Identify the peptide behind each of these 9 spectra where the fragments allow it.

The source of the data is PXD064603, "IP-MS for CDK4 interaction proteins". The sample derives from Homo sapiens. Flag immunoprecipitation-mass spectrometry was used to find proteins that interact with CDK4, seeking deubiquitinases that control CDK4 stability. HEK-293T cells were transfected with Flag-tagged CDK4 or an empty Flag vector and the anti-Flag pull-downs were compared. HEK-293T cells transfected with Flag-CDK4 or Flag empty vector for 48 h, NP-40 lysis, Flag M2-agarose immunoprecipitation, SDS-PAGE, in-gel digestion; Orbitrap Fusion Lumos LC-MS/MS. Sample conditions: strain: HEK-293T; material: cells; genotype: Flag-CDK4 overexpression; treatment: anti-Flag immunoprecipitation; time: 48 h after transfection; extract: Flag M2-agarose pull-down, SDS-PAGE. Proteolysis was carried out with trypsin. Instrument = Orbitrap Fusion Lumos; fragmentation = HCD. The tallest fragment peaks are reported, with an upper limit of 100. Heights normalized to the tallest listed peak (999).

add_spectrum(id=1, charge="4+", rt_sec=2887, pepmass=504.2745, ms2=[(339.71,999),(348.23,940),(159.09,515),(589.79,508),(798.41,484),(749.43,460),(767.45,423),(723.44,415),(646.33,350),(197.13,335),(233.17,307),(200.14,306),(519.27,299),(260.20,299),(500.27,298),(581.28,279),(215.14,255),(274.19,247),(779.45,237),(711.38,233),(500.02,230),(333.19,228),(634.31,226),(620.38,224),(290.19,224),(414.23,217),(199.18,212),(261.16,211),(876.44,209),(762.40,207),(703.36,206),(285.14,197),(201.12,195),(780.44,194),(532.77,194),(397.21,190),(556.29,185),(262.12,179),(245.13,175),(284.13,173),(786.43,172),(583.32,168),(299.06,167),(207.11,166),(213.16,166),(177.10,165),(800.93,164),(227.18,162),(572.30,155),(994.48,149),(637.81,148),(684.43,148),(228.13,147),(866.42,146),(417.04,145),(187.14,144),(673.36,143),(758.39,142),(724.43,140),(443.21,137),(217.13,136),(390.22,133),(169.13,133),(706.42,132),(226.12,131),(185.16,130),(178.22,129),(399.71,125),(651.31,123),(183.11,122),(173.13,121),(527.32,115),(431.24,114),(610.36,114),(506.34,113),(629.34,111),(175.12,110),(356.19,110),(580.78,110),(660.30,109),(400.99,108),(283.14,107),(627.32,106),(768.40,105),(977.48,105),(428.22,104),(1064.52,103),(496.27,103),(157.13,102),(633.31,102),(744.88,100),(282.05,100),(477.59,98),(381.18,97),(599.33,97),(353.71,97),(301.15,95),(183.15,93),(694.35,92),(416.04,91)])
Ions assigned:
159.09 imm. W
589.79 y9++
723.44 b7+
646.33 y10++
519.27 y3+
500.27 precursor-NH3++++ 13C
581.28 y9-NH3++
500.02 precursor-NH3++++
333.19 y2+
634.31 y4+
414.23 b4+
876.44 y6+
762.40 y5+
532.77 y8++
397.21 b4-NH3+
284.13 b3-NH3+
800.93 y13++
637.81 y10-NH3++
706.42 b7-NH3+
527.32 b5+
610.36 b6+
629.34 y16+++
580.78 y9-H2O++
283.14 b3-H2O+
977.48 y7+
1064.52 y8+
353.71 b7-NH3++
301.15 b3+
694.35 y11-NH3++
Ranking:
#1 KGDILT(-18.01)LLNSTNKDWWK, probability 90%
PTMs: dehydration on T6
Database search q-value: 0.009
Protein: Spectrin alpha chain, non-erythrocytic 1 (SPTAN1, Q13813)
Location: 990-1006
Measured neutral mass: 2013.069 Da

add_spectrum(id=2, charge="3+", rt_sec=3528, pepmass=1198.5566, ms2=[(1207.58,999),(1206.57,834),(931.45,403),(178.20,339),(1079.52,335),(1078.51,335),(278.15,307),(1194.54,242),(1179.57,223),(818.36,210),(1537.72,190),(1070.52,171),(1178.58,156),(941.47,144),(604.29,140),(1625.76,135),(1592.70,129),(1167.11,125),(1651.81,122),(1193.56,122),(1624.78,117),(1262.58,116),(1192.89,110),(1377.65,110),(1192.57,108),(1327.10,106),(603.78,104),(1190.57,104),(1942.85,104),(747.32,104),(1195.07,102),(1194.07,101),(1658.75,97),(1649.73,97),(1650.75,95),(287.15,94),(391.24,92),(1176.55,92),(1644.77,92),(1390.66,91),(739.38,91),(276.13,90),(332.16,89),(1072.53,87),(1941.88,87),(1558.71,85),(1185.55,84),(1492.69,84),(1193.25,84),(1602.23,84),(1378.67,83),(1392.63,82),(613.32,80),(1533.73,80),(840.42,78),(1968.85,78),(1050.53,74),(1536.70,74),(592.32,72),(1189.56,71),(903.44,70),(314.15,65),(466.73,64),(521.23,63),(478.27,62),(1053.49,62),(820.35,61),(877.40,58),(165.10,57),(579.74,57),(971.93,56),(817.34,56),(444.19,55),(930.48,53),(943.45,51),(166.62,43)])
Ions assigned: no assignments
Ranking: unassigned
Measured neutral mass: 3592.648 Da

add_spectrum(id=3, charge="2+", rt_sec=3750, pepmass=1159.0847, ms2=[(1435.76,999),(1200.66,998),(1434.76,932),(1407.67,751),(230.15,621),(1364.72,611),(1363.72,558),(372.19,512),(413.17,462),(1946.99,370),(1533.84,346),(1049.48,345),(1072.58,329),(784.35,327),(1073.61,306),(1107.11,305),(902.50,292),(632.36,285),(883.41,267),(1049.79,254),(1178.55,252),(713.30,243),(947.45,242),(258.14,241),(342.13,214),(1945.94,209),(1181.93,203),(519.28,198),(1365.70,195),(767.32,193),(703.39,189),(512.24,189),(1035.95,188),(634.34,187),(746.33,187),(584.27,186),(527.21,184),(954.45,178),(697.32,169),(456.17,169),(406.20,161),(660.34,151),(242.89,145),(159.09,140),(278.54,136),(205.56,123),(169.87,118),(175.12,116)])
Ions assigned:
1435.76 y15+ 13C
1200.66 y13+
1434.76 y15+
230.15 a2+
1364.72 y14+ 13C
1363.72 y14+
372.19 b3+
413.17 internal-PDEA
1533.84 y16+
1072.58 y11+
784.35 b7+
902.50 y9+
632.36 y6+
883.41 b8+
713.30 b6+
258.14 b2+
342.13 internal-PDE
519.28 y5+
767.32 b7-NH3+
703.39 y7+
512.24 internal-PDEAV
584.27 b5+
954.45 b9+
456.17 internal-NPDE
406.20 y4+
Ranking:
#1 (+57.02)-SINPDEAVAYGAAVQAAILSGDK, probability 65%
Measured neutral mass: 2316.155 Da

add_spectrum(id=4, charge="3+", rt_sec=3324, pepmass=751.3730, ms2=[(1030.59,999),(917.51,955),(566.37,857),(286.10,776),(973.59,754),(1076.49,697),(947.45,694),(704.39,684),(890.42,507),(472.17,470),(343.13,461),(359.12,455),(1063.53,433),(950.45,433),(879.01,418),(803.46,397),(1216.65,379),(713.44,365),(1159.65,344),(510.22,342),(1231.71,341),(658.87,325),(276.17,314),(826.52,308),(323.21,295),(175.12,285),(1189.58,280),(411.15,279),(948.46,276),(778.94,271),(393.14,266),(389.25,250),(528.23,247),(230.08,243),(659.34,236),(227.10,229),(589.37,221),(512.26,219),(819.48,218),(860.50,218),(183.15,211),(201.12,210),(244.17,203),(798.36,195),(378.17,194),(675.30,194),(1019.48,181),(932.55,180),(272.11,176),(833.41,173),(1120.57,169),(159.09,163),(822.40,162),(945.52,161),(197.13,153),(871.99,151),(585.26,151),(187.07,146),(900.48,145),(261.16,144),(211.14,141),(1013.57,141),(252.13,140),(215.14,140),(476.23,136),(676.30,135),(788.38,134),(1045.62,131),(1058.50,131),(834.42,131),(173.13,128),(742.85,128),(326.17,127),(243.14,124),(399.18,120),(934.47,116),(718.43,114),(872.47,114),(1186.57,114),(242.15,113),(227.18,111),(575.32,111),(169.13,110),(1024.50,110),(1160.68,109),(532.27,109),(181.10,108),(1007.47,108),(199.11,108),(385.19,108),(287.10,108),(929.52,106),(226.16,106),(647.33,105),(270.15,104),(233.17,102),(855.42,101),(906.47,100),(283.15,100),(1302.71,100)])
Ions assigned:
1076.49 y9+
947.45 y8+
890.42 y7+
1063.53 b8+
950.45 b7+
175.12 y1+
1189.58 y10+
389.25 y3+
512.26 b4+
833.41 y6+
822.40 b6+
788.38 y13-H2O++
399.18 b3+
532.27 b8++
647.33 y5+
Ranking:
#1 NFHIFYQLLEGGE(+57.02)EETLR, probability 35%
#2 NFHIFYQLLEGGEEE(+57.02)TLR, probability 30%
Measured neutral mass: 2251.097 Da

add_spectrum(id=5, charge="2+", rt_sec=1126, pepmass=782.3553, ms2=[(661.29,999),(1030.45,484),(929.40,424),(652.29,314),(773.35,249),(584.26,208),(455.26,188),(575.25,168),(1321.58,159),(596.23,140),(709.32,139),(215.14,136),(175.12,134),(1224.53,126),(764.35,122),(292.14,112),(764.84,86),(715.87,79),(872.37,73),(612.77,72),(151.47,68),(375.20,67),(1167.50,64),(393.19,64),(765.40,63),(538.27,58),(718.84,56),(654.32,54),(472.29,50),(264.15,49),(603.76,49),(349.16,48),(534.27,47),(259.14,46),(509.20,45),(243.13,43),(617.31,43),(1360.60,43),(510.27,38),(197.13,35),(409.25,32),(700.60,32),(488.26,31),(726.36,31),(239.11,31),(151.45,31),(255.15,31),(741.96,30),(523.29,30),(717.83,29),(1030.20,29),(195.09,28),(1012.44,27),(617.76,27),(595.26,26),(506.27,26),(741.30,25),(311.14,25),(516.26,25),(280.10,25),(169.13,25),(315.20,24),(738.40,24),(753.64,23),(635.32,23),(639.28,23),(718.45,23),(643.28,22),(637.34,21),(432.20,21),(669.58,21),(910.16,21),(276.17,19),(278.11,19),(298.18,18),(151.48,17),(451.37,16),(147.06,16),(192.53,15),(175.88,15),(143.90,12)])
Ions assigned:
661.29 y11++
1030.45 y8+
929.40 y7+
652.29 y11-H2O++
773.35 precursor-H2O++
584.26 y9++
575.25 y9-H2O++
1321.58 y11+
596.23 y4+
709.32 y5+
215.14 a2+
175.12 y1+
1224.53 y10+
292.14 internal-PGH
872.37 y6+
612.77 y10++
1167.50 y9+
393.19 internal-PGHT
603.76 y10-H2O++
349.16 y2+
534.27 b5+
509.20 y3+
243.13 b2+
617.31 b6-H2O+
239.11 internal-HT
717.83 y12++
195.09 internal-GH
1012.44 y8-H2O+
506.27 a5+
516.26 b5-H2O+
635.32 b6+
Ranking:
#1 ELPGHTGYLSC(+57.02)C(+71.04)R, probability 90%
PTMs: carbamidomethylation on C11 and propionamide on C12
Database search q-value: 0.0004
Measured neutral mass: 1562.696 Da

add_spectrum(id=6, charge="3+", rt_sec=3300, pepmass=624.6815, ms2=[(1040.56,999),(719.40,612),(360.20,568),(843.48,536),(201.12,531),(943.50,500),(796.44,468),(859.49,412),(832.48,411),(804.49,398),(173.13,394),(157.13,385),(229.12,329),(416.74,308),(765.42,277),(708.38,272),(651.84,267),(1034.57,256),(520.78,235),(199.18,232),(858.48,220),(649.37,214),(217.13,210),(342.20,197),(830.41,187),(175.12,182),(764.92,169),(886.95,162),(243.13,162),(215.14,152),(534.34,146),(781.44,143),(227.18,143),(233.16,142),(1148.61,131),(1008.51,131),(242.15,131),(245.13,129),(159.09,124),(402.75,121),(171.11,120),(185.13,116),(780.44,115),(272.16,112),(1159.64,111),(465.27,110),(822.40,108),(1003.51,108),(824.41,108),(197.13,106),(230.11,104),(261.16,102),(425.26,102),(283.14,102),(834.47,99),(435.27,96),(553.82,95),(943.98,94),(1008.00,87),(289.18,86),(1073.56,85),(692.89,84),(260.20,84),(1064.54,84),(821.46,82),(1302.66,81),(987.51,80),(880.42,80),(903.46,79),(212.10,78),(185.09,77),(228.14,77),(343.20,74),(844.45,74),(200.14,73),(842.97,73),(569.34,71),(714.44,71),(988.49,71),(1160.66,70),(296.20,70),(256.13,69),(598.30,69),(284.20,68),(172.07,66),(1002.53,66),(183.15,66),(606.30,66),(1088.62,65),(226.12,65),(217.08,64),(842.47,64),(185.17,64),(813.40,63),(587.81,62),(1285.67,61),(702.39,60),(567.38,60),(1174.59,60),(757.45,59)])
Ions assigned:
201.12 a2+
796.44 b15-NH3++
229.12 b2+
765.42 y14++ 13C
708.38 y13++
651.84 y12++
342.20 b3+
764.92 y14++
1073.56 y9+
821.46 y15++
1302.66 y12+
903.46 y7+
1002.53 y8+
587.81 y10++
Ranking:
#1 DLILLGATAVEDRLQDK selected as M+2, probability 99%
PTMs: none
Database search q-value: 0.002
Protein: Phospholipid-transporting ATPase IF (ATP11B, Q9Y2G3)
Location: 671-687
Measured neutral mass: 1871.023 Da (M+2 peak)

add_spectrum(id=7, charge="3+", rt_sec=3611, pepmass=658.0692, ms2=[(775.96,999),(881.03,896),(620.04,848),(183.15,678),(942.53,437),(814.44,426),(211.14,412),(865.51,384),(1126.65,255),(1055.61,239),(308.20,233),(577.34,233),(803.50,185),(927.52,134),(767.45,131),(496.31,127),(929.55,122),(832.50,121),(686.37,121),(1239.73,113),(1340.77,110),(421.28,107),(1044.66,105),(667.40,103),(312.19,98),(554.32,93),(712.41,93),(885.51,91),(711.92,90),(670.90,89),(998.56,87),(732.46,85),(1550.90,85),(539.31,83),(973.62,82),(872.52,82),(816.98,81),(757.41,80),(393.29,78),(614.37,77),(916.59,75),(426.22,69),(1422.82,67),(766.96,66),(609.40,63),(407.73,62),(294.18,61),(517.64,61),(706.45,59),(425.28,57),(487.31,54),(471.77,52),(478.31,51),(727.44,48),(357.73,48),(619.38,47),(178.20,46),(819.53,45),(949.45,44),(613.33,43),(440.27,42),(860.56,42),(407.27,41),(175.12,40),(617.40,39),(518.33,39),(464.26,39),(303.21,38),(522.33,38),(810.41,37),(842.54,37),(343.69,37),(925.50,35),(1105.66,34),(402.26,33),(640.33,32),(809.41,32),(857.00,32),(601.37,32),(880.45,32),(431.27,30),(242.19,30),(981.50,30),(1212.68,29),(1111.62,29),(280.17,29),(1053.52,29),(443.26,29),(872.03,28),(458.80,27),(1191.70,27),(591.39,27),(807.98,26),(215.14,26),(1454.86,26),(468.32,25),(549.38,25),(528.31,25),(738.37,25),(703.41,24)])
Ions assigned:
775.96 y14++
881.03 y16++
620.04 y17+++
183.15 a2+
942.53 y8+
211.14 b2+
1126.65 y10+
1055.61 y9+
308.20 b3+
767.45 y14-NH3++
496.31 internal-PLTLA
929.55 y17++
832.50 y15++
1239.73 y11+
1340.77 y12+
421.28 b4+
667.40 y5+
312.19 internal-PLT
554.32 y4+
885.51 y7+
670.90 y12++
732.46 b7+
1550.90 y14+
872.52 y16-NH3++
393.29 a4+
916.59 b9+
766.96 y14-H2O++
609.40 internal-PLTLAL
294.18 internal-PLT-H2O
425.28 internal-LPLT
471.77 y8++
727.44 y13++
619.38 internal-PPLPLT
440.27 y3+
303.21 y2+
522.33 internal-PLPLT
925.50 y8-NH3+
443.26 y7++
872.03 y16-H2O++
215.14 internal-LT
528.31 y9++
Ranking:
#1 LPPLPLTLALGAFLNHRK selected as M+1, probability 99%
PTMs: none
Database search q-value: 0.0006
Protein: Mitochondrial import receptor subunit TOM40 homolog (TOMM40, O96008)
Location: 332-349
Measured neutral mass: 1971.186 Da (M+1 peak)

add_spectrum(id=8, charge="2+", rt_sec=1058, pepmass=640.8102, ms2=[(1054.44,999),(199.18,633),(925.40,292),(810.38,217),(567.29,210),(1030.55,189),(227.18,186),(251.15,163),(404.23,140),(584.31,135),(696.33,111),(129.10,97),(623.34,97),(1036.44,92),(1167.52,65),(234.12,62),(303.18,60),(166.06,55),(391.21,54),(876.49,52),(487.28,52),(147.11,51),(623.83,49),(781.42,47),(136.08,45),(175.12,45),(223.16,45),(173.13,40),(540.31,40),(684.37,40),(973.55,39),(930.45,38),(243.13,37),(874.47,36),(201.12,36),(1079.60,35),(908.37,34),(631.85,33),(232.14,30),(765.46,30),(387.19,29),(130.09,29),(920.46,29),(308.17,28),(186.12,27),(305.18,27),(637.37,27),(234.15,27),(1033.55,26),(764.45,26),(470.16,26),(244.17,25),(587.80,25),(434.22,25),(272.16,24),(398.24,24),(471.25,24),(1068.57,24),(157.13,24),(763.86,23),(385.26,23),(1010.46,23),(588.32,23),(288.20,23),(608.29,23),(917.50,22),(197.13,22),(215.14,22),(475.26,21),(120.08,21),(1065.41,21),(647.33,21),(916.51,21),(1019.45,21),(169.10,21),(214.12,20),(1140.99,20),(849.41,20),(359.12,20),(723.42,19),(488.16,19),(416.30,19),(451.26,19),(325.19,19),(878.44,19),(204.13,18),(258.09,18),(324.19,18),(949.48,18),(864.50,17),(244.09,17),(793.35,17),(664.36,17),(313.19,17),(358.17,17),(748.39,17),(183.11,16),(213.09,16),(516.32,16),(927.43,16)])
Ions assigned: no assignments
Ranking: unknown
Measured neutral mass: 1279.606 Da

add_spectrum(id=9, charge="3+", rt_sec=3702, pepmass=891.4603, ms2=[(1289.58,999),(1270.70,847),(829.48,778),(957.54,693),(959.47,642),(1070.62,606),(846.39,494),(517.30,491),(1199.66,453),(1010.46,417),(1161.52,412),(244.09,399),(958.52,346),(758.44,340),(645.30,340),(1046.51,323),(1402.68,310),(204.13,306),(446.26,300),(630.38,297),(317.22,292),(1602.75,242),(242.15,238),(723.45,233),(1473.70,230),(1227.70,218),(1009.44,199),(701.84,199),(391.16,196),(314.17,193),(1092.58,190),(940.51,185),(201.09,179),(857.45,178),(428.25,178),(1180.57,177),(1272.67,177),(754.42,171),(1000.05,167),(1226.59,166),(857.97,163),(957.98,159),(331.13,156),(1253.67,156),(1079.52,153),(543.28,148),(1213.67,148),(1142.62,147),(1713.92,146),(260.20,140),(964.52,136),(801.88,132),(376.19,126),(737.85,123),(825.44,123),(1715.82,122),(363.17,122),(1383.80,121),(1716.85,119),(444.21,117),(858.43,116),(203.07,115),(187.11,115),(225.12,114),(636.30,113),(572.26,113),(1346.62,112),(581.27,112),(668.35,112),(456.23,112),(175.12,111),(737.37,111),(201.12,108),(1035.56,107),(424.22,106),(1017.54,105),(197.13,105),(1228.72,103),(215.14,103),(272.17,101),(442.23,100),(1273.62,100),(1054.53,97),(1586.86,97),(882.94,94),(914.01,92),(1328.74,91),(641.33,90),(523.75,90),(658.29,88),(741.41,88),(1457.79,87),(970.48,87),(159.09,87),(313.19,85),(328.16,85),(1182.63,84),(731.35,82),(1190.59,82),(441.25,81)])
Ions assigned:
1289.58 b12+
1270.70 y11+
829.48 y7+
957.54 y8+
959.47 b9+
1070.62 y9+
846.39 b8+
517.30 y4+
1199.66 y10+
1161.52 b11+
244.09 internal-DQ
758.44 y6+
645.30 b12++
1046.51 b10+
1402.68 b13+
204.13 y1+
446.26 y3+
630.38 y5+
317.22 y2+
1602.75 b15+
242.15 internal-QI
1473.70 b14+
701.84 b13++
314.17 internal-IAE
940.51 y8-NH3+
201.09 internal-AE
857.45 y15++
428.25 b4+
1226.59 b23-NH3++
957.98 b18++
331.13 internal-SDQ
1253.67 y11-NH3+
543.28 b5+
1713.92 y15+
801.88 b15++
1715.82 b16+
1383.80 y12+
444.21 internal-LSDQ
858.43 b16++
203.07 internal-DS
187.11 y1-NH3+
636.30 b12-H2O++
572.26 b11-H2O++
581.27 b11++
737.37 b14++
201.12 internal-LS
442.23 internal-QIAE
914.01 y16++
523.75 b10++
741.41 y6-NH3+
313.19 internal-QIA
328.16 internal-QAQ
1182.63 y10-NH3+
731.35 b7+
441.25 internal-LQAQ
Ranking:
#1 KLEGDSTDLSDQIAELQAQIAELK(+57.02), probability 45%
#2 KLEGDSTDLSDQIAELQAQIAE(+57.02)LK, probability 30%
Measured neutral mass: 2671.359 Da